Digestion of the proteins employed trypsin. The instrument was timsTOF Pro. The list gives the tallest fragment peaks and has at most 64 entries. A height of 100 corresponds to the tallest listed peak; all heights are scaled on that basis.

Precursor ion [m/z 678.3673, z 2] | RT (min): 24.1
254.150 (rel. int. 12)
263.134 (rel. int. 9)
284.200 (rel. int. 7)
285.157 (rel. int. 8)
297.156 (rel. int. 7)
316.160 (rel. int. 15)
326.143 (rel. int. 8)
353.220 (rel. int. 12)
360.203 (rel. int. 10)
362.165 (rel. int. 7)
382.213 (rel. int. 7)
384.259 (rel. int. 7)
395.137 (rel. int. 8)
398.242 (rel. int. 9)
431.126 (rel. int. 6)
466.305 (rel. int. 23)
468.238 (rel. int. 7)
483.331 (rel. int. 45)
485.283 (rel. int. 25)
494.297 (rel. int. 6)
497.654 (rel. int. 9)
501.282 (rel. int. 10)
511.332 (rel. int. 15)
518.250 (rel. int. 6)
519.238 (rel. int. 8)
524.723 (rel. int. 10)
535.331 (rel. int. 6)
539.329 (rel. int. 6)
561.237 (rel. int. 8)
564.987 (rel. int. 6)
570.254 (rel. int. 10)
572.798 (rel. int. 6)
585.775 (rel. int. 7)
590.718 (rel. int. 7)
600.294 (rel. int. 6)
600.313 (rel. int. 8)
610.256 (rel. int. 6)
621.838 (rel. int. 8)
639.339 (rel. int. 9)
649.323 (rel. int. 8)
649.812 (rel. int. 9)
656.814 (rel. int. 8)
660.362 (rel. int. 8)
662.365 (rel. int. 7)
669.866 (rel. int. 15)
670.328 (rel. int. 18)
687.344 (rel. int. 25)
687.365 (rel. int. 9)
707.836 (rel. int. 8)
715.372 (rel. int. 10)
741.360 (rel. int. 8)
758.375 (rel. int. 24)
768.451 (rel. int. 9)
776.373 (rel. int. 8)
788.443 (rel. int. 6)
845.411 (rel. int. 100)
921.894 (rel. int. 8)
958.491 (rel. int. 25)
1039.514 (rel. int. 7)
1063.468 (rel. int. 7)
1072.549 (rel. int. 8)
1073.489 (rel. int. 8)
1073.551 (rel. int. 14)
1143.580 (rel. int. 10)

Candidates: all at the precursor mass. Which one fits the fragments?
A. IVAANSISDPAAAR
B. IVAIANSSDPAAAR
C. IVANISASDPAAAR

Result: C, IVANISASDPAAAR. The counts of b and y ions that match are 6 for A, 6 for B and 11 for C.

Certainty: 99%
Peak labels: [(284.200, "b3"), (285.157, "int VAN"), (398.242, "b4"), (483.331, "a5"), (485.283, "y5"), (494.297, "b5-NH3"), (511.332, "b5"), (600.313, "y6"), (669.866, "parent-NH3 2+"), (670.328, "y7-NH3"), (687.344, "y7"), (741.360, "y8-NH3"), (758.375, "y8"), (845.411, "y9"), (958.491, "y10"), (1072.549, "y11"), (1143.580, "y12")]